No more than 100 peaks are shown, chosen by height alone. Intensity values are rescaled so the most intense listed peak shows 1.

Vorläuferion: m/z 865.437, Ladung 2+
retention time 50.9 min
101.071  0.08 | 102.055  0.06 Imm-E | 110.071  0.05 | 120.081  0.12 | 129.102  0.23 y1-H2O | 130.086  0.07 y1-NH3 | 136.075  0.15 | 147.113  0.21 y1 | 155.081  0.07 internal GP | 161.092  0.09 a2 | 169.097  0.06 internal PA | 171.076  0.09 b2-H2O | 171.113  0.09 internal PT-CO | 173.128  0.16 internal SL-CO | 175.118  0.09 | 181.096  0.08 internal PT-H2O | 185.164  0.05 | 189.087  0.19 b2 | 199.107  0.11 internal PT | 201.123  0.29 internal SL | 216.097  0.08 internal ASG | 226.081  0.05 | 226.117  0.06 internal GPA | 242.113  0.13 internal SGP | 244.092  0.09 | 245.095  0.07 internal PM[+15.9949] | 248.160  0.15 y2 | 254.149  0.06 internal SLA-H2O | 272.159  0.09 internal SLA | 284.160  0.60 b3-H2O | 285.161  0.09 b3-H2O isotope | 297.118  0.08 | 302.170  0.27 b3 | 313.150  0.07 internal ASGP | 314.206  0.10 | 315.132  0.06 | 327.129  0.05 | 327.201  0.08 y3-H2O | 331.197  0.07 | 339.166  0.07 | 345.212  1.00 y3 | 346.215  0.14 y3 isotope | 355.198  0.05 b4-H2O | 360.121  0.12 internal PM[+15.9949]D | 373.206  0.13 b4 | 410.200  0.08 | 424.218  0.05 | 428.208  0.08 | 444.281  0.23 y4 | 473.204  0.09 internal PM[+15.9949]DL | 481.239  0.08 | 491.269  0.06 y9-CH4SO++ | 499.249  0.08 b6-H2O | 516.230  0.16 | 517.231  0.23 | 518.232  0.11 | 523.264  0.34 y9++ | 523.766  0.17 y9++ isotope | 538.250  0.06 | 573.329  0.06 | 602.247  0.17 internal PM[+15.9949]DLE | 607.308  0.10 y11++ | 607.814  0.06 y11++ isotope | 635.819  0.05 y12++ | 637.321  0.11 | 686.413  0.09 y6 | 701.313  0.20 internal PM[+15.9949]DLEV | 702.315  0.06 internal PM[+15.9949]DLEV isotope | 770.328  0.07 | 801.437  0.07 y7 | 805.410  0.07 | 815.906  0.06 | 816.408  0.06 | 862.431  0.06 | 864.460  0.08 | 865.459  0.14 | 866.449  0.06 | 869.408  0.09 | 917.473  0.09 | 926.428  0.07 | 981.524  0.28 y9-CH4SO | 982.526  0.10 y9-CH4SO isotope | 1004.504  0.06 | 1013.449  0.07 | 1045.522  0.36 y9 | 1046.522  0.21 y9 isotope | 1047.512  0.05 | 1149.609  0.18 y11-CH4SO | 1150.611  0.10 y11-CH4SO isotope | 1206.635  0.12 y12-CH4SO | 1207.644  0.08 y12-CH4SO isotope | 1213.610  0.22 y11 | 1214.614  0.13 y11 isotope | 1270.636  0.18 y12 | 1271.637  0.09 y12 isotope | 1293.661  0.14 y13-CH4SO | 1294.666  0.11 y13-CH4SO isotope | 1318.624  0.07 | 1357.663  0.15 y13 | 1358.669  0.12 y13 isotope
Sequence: TSLASGPAPM[+15.9949]DLEVPTK
Confidence: 0.95
Other candidates: nothing close
PTMs: oxidation on M10; Elemental formula: C74H124N18O27S; Monoisotopic mass: 1728.8604 Da; Intensity explained: 74%; Bond coverage: 12 of 16; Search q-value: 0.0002; Order not fixed by the main ion series: T1-S2, P7-A8, P9-M10, L12-E13

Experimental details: The sample under study is from Drosophila melanogaster. enzyme=trypsin. Precursors were fragmented using HCD; instrument: Q Exactive.